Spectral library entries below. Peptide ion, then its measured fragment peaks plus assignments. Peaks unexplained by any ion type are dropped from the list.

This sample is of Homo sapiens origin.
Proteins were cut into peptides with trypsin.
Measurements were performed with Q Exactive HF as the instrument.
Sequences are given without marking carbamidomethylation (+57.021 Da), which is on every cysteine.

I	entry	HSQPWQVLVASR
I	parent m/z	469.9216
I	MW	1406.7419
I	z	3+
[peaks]
143.118[4%] int VA-CO;
158.093[15%] y1-NH3;
159.092[64%] immonium W;
171.111[5%] int VA;
175.118[34%] y1;
185.164[23%] int VL-CO;
207.087[4%] b2-H2O;
213.161[20%] int VL;
225.098[25%] b2;
245.123[18%] y2-NH3;
256.145[11%] int PW-CO;
262.149[10%] y2;
284.139[17%] int PW;
312.225[6%] int VLV;
316.159[16%] y3-NH3;
318.647[35%] b5++;
333.186[52%] y3;
335.147[19%] b3-H2O;
353.155[63%] b3;
382.673[5%] b6++;
415.226[6%] y4-NH3;
432.252[91%] y4;
450.215[14%] b4;
528.320[3%] y5-NH3;
545.340[100%] y5;
636.282[27%] b5;
644.405[79%] y6;
746.323[6%] b6-H2O;
755.449[18%] y7-NH3;
764.349[33%] b6;
772.466[23%] y7;
863.408[14%] b7
Certainty: secure

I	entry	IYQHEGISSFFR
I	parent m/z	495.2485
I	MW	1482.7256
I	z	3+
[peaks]
158.093[21%] y1-NH3;
175.118[97%] y1;
249.158[47%] a2;
322.186[25%] y2;
324.131[21%] int HEG;
429.191[16%] int YQH;
469.252[22%] y3;
540.263[50%] y9++;
556.286[41%] y4;
595.289[20%] y10-H2O++;
626.304[16%] y5-NH3;
643.320[100%] y5;
728.338[28%] b6;
813.432[84%] y7;
924.465[18%] y8-H2O;
942.474[72%] y8;
1079.529[39%] y9
Certainty: secure

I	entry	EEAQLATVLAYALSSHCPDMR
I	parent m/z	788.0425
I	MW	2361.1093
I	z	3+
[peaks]
173.128[7%] int TV-CO;
175.118[18%] y1;
185.129[9%] int LA;
201.123[29%] int TV;
231.098[31%] a2;
235.109[9%] int AY;
241.083[28%] b2-H2O;
259.093[29%] b2;
306.158[100%] y2;
311.132[8%] int EAQ-H2O;
312.119[36%] b3-H2O;
313.186[11%] int AQL;
329.145[24%] int EAQ;
385.241[15%] int LATV;
440.174[27%] b4-H2O;
458.193[10%] b4;
518.235[31%] y4;
553.257[13%] b5-H2O;
668.795[10%] y11++;
678.264[19%] y5;
704.308[12%] y12++;
760.844[12%] y13++;
810.375[8%] y14++;
815.325[13%] y6;
860.906[12%] y15++;
896.428[13%] y16++;
902.363[19%] y7;
989.398[51%] y8;
1102.473[38%] y9;
1173.508[43%] y10;
1336.578[29%] y11;
1407.627[27%] y12;
1520.678[14%] y13
Certainty: secure

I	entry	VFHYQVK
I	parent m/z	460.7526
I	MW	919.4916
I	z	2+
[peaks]
147.112[100%] y1;
219.150[71%] a2;
246.180[49%] y2;
337.685[99%] y5++;
356.231[29%] y3-H2O;
357.214[47%] y3-NH3;
374.242[19%] y3;
384.205[28%] b3;
429.192[45%] int HYQ;
448.201[30%] int FHY;
537.299[89%] y4;
576.257[26%] int FHYQ;
674.363[61%] y5;
821.432[23%] y6
Certainty: secure